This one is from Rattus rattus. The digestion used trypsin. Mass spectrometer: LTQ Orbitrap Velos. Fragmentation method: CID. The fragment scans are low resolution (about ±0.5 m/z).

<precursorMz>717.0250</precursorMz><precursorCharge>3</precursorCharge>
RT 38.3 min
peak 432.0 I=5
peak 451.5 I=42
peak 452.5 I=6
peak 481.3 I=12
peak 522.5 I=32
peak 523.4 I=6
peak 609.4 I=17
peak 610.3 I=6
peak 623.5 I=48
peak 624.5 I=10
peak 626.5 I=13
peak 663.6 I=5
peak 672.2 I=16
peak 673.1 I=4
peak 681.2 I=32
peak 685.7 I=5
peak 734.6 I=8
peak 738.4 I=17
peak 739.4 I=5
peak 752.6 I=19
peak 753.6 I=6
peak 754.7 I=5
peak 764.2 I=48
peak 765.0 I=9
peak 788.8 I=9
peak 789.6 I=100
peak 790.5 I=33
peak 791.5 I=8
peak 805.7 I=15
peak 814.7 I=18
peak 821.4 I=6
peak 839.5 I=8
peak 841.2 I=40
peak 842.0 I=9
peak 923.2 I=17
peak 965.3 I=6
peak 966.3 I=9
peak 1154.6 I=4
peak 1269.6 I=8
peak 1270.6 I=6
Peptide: (itraq8)-SSFYPD(-h2o)GGGDQETAK(itraq8)
Probability: 0.65
Lower-ranked matches: (itraq8)-SSFYPDGGGD(-h2o)QETAK(itraq8) [0.20]
Localization is not certain.
Observed mass: 2148.053 Da
Interpreted peaks under the best match: 451.5 = y1, 452.5 = y1 iso1, 522.5 = y2, 523.4 = y2 iso1, 623.5 = y3, 624.5 = y3 iso1, 626.5 = b3, 672.2 = y11-H2O^2, 681.2 = y11^2, 734.6 = y4-H2O, 752.6 = y4, 764.2 = b12^2, 789.6 = b4, 790.5 = b4 iso1, 805.7 = b13-H2O^2, 814.7 = b13^2, 841.2 = b14-H2O^2, 1154.6 = b9, 1269.6 = b10, 1270.6 = b10 iso1